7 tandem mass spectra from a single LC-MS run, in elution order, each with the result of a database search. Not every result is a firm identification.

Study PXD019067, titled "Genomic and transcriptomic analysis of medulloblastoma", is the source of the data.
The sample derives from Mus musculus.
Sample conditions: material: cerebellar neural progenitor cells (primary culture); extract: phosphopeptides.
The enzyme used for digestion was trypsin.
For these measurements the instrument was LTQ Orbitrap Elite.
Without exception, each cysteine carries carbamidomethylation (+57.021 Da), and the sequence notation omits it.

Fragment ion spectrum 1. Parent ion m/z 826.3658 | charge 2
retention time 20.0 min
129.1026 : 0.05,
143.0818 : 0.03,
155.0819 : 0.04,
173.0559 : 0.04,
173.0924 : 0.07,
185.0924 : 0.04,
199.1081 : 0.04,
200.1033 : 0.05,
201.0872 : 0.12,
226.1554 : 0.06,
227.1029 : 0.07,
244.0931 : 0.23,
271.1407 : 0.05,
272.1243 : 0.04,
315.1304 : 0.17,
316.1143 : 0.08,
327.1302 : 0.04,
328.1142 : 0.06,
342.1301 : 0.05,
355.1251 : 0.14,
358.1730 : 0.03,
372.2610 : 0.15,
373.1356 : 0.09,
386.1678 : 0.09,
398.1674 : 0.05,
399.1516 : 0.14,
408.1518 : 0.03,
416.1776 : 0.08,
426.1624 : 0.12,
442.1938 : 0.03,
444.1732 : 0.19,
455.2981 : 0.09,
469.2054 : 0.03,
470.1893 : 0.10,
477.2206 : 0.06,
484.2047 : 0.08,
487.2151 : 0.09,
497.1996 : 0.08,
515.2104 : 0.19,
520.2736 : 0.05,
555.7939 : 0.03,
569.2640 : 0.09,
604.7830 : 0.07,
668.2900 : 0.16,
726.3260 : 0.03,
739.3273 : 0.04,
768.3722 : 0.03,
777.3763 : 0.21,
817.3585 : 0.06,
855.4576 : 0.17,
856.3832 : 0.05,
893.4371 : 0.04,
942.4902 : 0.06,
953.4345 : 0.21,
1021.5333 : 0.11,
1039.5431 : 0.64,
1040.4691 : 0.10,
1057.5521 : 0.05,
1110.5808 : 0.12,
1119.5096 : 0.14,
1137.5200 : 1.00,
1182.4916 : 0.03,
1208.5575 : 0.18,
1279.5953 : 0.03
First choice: AEDGAAPSPSSET[Phospho]PKK
Estimated confidence: highly likely, 90%
Modifications: phosphorylation on T13
Calculated mass: 1650.7138 Da
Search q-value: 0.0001
Source protein: Myristoylated alanine-rich C-kinase substrate (Marcks, P26645)
Location: 131-146
Fragment assignments: 129.10 = y1-H2O, 143.08 = internal AA, 173.06 = internal DG, 173.09 = a2, 185.09 = internal PS, 200.10 = internal GAA, 201.09 = b2, 226.16 = internal PK, 244.09 = internal DGA, 272.12 = internal SPS, 315.13 = internal DGAA, 316.11 = b3, 355.13 = b4-H2O, 372.26 = y3, 373.14 = b4, 416.18 = a5, 426.16 = b5-H2O, 444.17 = b5, 455.30 = y4-H3PO4, 477.22 = y8^2, 487.22 = a6, 497.20 = b6-H2O, 515.21 = b6, 520.27 = y10-H3PO4^2, 555.79 = y11-H3PO4^2, 569.26 = y10^2, 604.78 = y11^2, 726.33 = y14^2, 777.38 = prec-H3PO4^2, 817.36 = prec-H2O^2, 855.46 = y8-H3PO4, 856.38 = y7, 942.49 = y9-H3PO4, 953.43 = y8, 1039.54 = y10-H3PO4, 1040.47 = y9, 1110.58 = y11-H3PO4, 1119.51 = y10-H2O, 1137.52 = y10, 1182.49 = b13-H3PO4, 1208.56 = y11, 1279.60 = y12

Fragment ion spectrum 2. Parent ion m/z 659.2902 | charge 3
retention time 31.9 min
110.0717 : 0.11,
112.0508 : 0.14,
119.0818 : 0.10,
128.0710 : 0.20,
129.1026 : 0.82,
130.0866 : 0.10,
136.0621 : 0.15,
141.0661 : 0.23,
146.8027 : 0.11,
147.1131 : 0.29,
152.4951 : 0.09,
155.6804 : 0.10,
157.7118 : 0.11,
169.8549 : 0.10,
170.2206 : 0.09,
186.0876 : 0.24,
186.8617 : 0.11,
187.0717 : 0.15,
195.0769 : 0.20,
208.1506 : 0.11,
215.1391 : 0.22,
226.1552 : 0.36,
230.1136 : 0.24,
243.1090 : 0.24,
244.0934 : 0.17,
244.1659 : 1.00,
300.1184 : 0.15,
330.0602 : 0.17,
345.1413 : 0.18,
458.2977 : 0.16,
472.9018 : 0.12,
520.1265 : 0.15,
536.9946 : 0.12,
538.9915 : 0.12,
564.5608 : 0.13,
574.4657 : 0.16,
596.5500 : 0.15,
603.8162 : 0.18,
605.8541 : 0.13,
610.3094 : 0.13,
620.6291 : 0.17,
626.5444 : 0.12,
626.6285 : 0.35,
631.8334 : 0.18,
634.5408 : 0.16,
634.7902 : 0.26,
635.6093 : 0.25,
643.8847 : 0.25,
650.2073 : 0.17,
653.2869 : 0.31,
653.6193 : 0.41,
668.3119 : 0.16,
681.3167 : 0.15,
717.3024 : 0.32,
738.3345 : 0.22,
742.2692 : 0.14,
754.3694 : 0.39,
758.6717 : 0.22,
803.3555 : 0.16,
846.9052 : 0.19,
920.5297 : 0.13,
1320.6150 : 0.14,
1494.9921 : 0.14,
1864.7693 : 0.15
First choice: not identified

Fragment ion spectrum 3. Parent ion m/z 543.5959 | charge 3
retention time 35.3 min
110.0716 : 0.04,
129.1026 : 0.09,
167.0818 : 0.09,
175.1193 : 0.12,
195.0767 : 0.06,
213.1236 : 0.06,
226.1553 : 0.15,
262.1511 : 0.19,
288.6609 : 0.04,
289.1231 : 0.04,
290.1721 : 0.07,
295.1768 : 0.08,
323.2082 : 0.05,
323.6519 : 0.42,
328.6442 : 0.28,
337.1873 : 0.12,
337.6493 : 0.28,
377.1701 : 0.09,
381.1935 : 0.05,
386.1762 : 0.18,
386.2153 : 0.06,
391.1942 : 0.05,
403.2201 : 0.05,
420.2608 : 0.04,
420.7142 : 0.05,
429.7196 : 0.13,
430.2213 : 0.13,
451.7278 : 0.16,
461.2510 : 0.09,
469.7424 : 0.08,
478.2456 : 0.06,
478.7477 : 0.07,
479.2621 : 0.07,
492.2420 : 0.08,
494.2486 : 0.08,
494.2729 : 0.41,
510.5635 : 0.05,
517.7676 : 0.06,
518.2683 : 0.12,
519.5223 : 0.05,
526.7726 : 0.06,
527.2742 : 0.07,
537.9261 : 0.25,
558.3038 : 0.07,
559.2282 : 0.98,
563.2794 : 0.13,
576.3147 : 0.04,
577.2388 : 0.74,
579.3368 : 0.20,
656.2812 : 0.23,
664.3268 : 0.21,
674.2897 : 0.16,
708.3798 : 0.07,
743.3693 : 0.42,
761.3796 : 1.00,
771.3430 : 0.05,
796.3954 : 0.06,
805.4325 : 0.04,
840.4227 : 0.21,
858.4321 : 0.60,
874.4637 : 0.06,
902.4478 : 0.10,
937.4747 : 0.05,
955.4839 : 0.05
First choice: KPS[Phospho]PSPPPPTATESR
Estimated confidence: almost certain, 98%
Modifications: phosphorylation on S3
Calculated mass: 1627.7607 Da
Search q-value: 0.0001
Source protein: SWI/SNF complex subunit SMARCC1 (Smarcc1, P97496)
Location: 325-339
Fragment assignments: 175.12 = y1, 226.16 = b2, 262.15 = y2, 288.66 = b6-H3PO4^2, 289.12 = b5^2, 295.18 = b3-H3PO4, 328.64 = b6-H2O^2, 337.19 = b7-H3PO4^2, 337.65 = b6^2, 377.17 = b7-H2O^2, 381.19 = y7^2, 386.18 = b7^2, 391.19 = y3, 420.71 = y8-H2O^2, 429.72 = y8^2, 430.22 = y8^2+i, 478.25 = y9^2, 478.75 = y9^2+i, 479.26 = b5-H3PO4, 492.24 = y4, 517.77 = y10-H2O^2, 526.77 = y10^2, 527.27 = y10^2+i, 559.23 = b5-H2O, 563.28 = y5, 576.31 = b6-H3PO4, 577.24 = b5, 656.28 = b6-H2O, 664.33 = y6, 674.29 = b6, 743.37 = y7-H2O, 761.38 = y7, 771.34 = b7, 840.42 = y8-H2O, 858.43 = y8, 937.47 = y9-H2O, 955.48 = y9

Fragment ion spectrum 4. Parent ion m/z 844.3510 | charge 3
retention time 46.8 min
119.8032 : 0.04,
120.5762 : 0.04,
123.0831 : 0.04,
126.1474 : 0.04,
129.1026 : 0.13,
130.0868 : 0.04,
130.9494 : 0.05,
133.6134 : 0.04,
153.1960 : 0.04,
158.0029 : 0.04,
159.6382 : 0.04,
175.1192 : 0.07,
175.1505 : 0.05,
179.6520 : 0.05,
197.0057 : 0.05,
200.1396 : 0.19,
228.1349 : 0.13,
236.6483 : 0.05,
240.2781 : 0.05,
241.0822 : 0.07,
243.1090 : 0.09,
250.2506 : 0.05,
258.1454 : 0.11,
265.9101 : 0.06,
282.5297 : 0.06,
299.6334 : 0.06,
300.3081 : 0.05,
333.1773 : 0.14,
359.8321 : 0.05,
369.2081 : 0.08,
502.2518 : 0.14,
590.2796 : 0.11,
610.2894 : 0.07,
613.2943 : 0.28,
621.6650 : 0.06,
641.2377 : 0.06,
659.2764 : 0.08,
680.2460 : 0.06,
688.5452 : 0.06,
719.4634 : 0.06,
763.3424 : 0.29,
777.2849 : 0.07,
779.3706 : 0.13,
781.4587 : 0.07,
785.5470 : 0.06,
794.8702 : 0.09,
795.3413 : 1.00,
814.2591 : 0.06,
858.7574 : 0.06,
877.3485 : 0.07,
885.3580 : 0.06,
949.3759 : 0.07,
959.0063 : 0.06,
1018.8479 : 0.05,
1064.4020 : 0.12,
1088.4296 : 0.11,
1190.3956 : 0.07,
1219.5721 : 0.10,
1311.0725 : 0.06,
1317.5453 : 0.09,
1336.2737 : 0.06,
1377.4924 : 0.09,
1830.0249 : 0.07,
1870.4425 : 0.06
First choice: NLAKPGVTSTSDS[Phospho]EDEDDQEGEK
Estimated confidence: about even, 45%
Other possibilities: NLAKPGVTSTS[Phospho]DSEDEDDQEGEK - less likely, 20%; NLAKPGVTS[Phospho]TSDSEDEDDQEGEK - less likely, 10%; NLAKPGVTST[Phospho]SDSEDEDDQEGEK - less likely, 5%
Too few site-determining ions to place the modification firmly.
Source protein: PC4 and SFRS1-interacting protein (Psip1, Q99JF8)
Location: 262-284
Fragment assignments (first sequence): 129.10 = y1-H2O, 130.09 = y1-NH3, 200.14 = a2, 228.13 = b2, 258.15 = y2-H2O, 333.18 = y3, 590.28 = y5, 781.46 = b8, 949.38 = y8, 1064.40 = y9, 1377.49 = y12-H3PO4

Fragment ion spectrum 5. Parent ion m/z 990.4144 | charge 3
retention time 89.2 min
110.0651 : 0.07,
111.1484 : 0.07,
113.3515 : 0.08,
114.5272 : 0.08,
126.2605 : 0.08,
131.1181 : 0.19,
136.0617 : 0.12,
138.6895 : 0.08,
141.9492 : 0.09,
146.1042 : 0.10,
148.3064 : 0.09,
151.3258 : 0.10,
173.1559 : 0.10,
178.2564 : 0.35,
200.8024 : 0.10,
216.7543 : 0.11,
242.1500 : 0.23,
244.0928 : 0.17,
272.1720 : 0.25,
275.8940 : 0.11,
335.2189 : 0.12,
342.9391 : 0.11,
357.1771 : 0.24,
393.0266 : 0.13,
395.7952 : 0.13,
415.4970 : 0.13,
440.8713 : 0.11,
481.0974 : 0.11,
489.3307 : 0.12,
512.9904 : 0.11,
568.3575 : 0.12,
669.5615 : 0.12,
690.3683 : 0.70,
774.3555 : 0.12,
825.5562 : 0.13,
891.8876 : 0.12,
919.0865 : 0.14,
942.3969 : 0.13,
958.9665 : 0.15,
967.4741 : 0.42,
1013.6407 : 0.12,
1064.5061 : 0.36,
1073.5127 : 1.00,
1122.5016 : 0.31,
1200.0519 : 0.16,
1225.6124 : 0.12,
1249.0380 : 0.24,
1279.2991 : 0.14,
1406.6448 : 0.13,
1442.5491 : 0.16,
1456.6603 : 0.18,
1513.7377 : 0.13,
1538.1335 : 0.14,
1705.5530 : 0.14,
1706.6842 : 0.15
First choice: LQDS[Phospho]SDPDTGSEEEVSSRLS[Phospho]PPHSPR
Estimated confidence: less likely, 20%
Other possibilities: LQDSS[Phospho]DPDTGSEEEVSSRLS[Phospho]PPHSPR - less likely, 15%; something else - more likely than not, 65%
Too few site-determining ions to place the modification firmly.
Fragment assignments (first sequence): 242.15 = b2, 272.17 = y2, 357.18 = b3, 690.37 = y6, 967.47 = y18-H3PO4^2, 1073.51 = y20-H3PO4^2, 1122.50 = y20^2

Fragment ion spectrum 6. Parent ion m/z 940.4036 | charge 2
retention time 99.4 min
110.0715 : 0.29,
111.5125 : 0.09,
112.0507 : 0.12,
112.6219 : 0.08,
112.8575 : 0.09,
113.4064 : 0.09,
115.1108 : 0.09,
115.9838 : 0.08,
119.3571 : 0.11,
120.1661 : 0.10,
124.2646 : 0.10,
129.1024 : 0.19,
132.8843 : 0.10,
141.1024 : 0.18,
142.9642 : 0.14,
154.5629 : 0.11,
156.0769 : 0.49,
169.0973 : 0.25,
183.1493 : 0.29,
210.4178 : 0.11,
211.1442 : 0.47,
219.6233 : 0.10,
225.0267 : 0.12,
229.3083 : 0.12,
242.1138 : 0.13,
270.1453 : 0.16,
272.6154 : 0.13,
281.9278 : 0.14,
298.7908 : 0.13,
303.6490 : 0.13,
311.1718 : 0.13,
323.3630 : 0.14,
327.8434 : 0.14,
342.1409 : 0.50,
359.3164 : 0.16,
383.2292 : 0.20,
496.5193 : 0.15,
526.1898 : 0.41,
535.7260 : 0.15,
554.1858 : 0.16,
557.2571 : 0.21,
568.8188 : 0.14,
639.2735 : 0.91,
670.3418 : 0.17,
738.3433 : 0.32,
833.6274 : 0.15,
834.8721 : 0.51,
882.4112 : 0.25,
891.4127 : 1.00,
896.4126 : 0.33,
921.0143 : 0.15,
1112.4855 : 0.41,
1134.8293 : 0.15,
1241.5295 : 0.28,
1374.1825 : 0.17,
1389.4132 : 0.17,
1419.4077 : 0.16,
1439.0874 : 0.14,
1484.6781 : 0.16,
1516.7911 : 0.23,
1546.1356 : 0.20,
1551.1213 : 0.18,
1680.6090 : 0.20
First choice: LPATSAESESAVIS[Phospho]DGEH
Estimated confidence: almost certain, 99%
Modifications: phosphorylation on S14
Calculated mass: 1878.7884 Da
Source protein: Hydroxymethylglutaryl-coenzyme A synthase C-terminal domain-containing protein (Hmgcs1, Q3UJQ2)
Location: 88-105
Fragment assignments: 110.07 = imm H, 141.10 = internal PA-CO, 156.08 = y1, 169.10 = internal PA, 183.15 = a2, 211.14 = b2, 270.15 = internal PAT, 342.14 = y3, 383.23 = b4, 526.19 = y5-H3PO4, 557.26 = internal PATSAE, 639.27 = y6-H3PO4, 670.34 = b7, 738.34 = y7-H3PO4, 834.87 = y17-H3PO4^2, 891.41 = prec-H3PO4^2, 896.41 = y9-H3PO4, 1112.49 = y11-H3PO4, 1241.53 = y12-H3PO4

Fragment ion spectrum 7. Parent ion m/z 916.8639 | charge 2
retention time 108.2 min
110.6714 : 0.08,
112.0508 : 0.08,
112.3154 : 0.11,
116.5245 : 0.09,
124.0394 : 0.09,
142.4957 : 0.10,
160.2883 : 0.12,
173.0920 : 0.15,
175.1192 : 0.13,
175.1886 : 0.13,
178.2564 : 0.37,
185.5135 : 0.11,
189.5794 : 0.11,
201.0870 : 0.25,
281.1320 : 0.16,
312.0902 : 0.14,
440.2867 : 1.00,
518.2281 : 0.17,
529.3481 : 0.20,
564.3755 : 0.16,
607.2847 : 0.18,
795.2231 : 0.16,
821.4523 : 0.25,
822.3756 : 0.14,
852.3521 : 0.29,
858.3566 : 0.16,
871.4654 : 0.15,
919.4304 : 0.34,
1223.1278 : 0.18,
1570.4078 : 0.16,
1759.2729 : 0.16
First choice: AELGM[Oxidation]NDS[Phospho]PSQS[Phospho]PPVK
Estimated confidence: highly likely, 90%
Modifications: oxidation on M5, phosphorylation on S8 and phosphorylation on S12
Calculated mass: 1831.7101 Da
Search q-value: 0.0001
Fragment assignments: 173.09 = a2, 201.09 = b2, 440.29 = y4, 518.23 = b5, 607.28 = y5, 821.45 = y8-H3PO4, 822.38 = y7, 919.43 = y8